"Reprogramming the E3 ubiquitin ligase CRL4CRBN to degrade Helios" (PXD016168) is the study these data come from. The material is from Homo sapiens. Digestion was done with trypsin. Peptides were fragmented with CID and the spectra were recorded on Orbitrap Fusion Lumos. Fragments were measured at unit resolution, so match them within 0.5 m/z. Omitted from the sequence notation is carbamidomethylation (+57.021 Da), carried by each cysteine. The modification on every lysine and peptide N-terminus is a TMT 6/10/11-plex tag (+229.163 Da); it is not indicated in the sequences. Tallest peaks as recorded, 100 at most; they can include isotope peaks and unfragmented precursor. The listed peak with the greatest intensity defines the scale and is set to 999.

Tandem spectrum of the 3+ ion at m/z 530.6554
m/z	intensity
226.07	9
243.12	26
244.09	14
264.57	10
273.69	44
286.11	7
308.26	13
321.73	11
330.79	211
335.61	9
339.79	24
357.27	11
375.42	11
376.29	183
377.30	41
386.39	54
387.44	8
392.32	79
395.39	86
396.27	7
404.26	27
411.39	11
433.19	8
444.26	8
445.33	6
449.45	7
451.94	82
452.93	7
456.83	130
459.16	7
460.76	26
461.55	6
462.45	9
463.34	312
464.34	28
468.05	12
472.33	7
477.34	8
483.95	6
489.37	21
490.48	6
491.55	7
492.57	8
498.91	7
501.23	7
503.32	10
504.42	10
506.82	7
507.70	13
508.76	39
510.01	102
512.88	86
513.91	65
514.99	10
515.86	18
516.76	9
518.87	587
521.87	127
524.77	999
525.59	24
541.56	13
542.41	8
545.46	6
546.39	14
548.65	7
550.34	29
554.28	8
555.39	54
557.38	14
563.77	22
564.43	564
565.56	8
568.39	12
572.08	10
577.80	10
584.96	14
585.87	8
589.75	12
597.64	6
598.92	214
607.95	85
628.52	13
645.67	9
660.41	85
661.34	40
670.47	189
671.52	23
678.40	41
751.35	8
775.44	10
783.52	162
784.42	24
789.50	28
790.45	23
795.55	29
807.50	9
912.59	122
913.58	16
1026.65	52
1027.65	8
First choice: VDLILENTSK
Chance of being right: 0.99
Theoretical neutral mass: 1588.9442 Da
Precursor error: +0.1 ppm
Intensity explained: 65%
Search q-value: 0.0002
Source protein: Ribosome biogenesis protein NOP53 (NOP53, Q9NZM5)
Residues: 118-127
Observed mass: 1588.944 Da
Order not fixed by the main ion series: V1-I4
Explained peaks: 339.79: y4 2+, 376.29: y1, 377.30: y1 M+1, 392.32: b5 2+, 395.39: y5-H2O 2+, 404.26: y5 2+, 451.94: y6-H2O 2+, 456.83: b6 2+, 460.76: y6 2+, 463.34: y2, 464.34: y2 M+1, 524.77: p-H2O 3+, 555.39: b8-H2O 2+, 564.43: y3 or b8 2+, 598.92: b9-H2O 2+, 607.95: b9 2+, 660.41: y4-H2O, 661.34: y4-H2O M+1, 670.47: b4, 671.52: b4 M+1, 678.40: y4, 783.52: b5, 784.42: b5 M+1, 789.50: y5-H2O, 912.59: b6, 913.58: b6 M+1, 1026.65: b7, 1027.65: b7 M+1